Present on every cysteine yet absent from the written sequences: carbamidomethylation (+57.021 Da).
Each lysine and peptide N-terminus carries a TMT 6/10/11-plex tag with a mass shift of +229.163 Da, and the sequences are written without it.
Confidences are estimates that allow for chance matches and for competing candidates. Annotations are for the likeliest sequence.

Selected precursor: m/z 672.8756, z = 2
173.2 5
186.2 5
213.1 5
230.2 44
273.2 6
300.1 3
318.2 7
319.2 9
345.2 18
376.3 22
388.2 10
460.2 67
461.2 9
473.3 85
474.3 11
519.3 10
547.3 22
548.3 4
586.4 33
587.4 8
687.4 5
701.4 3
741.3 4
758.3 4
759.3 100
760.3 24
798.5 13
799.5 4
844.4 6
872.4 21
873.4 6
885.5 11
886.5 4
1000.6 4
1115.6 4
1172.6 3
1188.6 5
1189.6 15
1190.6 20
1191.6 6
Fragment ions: y1 +K at 376.3; y3 +NG at 547.3; y5 +DP at 759.3; y6 +L at 872.4; b2 +Q[Deamidated]N at 473.3; b3 +L at 586.4; b4 +D at 701.4; b5 +P at 798.5; y5-18 at 741.3; b2 iso1 at 474.3; y3 iso1 at 548.3; b3 iso1 at 587.4; y5 iso1 at 760.3; b5 iso1 at 799.5; y6 iso1 at 873.4
Candidate: Q[Deamidated]NLDPNGK [35%]; else QN[Deamidated]LDPNGK [30%]; else N[Deamidated]QLDPNGK [10%]

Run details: Organism: Mus musculus. Conditions of this sample: strain: C57BL/6J; material: pancreatic islets. Fragments were measured at unit resolution, so match them within 0.5 m/z.